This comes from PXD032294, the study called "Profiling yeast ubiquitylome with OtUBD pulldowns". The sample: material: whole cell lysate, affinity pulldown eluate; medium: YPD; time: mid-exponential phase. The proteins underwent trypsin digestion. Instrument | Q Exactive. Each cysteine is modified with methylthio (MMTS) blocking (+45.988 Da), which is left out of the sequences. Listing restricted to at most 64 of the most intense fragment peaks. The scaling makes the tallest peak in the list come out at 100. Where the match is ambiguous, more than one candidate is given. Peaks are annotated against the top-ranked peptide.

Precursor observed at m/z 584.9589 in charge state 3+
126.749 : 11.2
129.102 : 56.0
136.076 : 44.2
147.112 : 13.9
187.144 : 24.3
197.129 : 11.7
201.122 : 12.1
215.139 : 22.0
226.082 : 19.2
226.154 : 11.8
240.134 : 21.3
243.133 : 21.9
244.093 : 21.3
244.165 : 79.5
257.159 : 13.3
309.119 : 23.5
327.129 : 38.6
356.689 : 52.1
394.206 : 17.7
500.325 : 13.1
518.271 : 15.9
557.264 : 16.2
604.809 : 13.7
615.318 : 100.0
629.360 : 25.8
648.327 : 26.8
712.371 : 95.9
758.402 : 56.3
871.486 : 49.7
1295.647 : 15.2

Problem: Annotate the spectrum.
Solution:
147.112 y1 +K
244.165 y2 +P
629.360 y5 +EQK
758.402 y6 +E
871.486 y7 +L
604.809 y10++ +SSY
1295.647 y11 +S
648.327 y11++
244.093 b2 +EN
129.102 y1-H2O
226.154 y2-H2O
226.082 b2-H2O
327.129 b3-H2O
187.144 internal TL-CO
197.129 internal TL-H2O
201.122 internal LS
215.139 internal TL
243.133 internal LE
257.159 internal QK
136.076 imm. Y

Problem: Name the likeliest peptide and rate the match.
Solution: ENTLSSSYLEEQKPK, probability 99%